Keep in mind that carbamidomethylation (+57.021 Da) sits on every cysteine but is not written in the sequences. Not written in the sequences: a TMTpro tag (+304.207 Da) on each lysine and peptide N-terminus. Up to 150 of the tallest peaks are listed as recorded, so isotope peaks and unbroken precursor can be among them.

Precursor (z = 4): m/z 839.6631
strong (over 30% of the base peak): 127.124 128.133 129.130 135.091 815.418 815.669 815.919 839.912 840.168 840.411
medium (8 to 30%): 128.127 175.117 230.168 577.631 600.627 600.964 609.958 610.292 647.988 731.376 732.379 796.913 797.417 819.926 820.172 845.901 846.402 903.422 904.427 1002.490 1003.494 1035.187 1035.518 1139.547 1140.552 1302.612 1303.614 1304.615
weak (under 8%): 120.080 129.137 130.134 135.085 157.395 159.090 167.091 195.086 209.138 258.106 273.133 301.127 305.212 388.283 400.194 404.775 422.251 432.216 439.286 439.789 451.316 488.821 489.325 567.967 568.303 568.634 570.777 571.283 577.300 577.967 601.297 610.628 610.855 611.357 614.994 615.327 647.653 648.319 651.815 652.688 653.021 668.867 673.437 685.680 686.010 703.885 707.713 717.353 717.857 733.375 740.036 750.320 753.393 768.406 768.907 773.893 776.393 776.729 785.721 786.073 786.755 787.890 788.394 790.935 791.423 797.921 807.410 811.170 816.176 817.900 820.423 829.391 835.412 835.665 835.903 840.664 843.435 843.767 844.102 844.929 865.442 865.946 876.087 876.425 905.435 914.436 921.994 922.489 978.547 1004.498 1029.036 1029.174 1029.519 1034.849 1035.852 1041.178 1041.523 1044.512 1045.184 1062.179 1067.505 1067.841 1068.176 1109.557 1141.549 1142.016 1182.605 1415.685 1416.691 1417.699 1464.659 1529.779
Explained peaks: 175.117: y1 +R; 432.216: y3 +QE; 731.376: y5 +WL; 903.422: y7 +GD; 1002.490: y8 +V; 1139.547: y9 +H; 1302.612: y10 +Y; 651.815: y10++; 1415.685: y11 +I; 404.775: b2++ +AK; 717.353: b7++; 845.901: b10++ +AEG; 914.436: b11++ +H; 609.958: b11+++; 647.653: b12+++ +L; 439.286: b3-H3PO4++; 488.821: b4-H3PO4++; 610.855: b6-H3PO4++; 703.885: b8-H3PO4++; 768.406: b9-H3PO4++; 796.913: b10-H3PO4++; 865.442: b11-H3PO4++; 921.994: b12-H3PO4++; 835.412: prec-NH3++++; 258.106: internal-AEG; 400.194: internal-YHV; 159.090: imm W; 305.212: whole tag; 127.124: tag reporter; 128.127: tag reporter; 128.133: tag reporter; 129.130: tag reporter; 129.137: tag reporter; 130.134: tag reporter; 439.789: b3-H3PO4++ M+1; 489.325: b4-H3PO4++ M+1; 610.292: b11+++ M+1; 610.628: b11+++ M+2; 611.357: b6-H3PO4++ M+1; 647.988: b12+++ M+1; 648.319: b12+++ M+2; 717.857: b7++ M+1; 732.379: y5 M+1; 797.417: b10-H3PO4++ M+1; 797.921: b10-H3PO4++ M+2; 835.665: prec-NH3++++ M+1; 846.402: b10++ M+1; 865.946: b11-H3PO4++ M+1; 904.427: y7 M+1; 905.435: y7 M+2; 922.489: b12-H3PO4++ M+1; 1003.494: y8 M+1; 1004.498: y8 M+2; 1140.552: y9 M+1; 1141.549: y9 M+2; 1303.614: y10 M+1; 1304.615: y10 M+2; 1416.691: y11 M+1; 1417.699: y11 M+2
Candidates, best first:
* AKS(ph)VEDDAEGHLIYHVGDWLQER, confident, 99%
PTMs: phosphorylation on S3 | Molecular formula: C133[13C]14H226N35[15N]4O48P | Calculated mass: 3354.6531 Da | Explained intensity: 47% | Bond coverage: 12 of 22 | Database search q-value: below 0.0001 | Measured neutral mass: 3354.623 Da | Order taken from the database: A1-K2, S3-D7, A8-G10, G17-D18, W19-L20, Q21-E22

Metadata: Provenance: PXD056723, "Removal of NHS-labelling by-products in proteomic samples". Species in the dataset: Homo sapiens and Bos taurus. The sample: strain: Expi293; material: cell line tryptic peptides; treatment: pooled quench conditions; extract: phosphopeptide enriched (Zr IMAC); pooled channels: Tris, hydroxylamine, methylamine quench. The sample was digested using trypsin. For these measurements the instrument was Orbitrap Ascend and fragmentation was done by HCD.